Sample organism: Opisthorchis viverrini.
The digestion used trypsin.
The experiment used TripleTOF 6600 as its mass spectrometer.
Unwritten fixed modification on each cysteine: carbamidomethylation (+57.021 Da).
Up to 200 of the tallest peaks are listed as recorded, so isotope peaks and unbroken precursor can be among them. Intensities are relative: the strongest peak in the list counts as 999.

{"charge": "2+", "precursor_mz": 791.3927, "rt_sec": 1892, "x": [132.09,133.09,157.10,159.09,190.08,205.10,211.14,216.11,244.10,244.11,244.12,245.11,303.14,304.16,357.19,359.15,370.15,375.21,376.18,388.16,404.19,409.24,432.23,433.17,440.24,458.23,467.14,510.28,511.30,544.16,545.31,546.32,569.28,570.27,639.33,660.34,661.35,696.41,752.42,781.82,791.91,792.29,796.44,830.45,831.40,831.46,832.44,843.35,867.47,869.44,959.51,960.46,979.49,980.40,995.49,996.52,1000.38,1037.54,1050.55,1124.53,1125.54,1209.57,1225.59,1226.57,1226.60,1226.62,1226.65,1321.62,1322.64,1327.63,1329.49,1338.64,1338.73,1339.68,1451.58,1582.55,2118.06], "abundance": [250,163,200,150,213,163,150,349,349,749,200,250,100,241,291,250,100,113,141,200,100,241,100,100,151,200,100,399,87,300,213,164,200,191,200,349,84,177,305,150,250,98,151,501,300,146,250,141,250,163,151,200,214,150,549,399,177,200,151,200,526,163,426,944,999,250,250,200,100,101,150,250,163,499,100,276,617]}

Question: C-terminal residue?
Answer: The residue is lysine (K).

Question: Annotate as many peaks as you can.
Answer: 409.24 y_3+ +YVK, 510.28 y_4+ +T, 639.33 y_5+ +E, 752.42 y_6+ +L, 995.49 y_8+ +QD, 1124.53 y_9+ +E, 1225.59 y_10+ +T, 1338.64 y_11+ +I, 244.11 b_2+ +GW, 357.19 b_3+ +I, 458.23 b_4+ +T, 1321.62 y_11-NH3+, 440.24 b_4-H2O+, 569.28 b_5-H2O+, 216.11 a_2+, 159.09 immonium W, 245.11 b_2+ isotope

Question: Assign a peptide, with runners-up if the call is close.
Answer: GWITEQDLETYVK - almost certain, 99%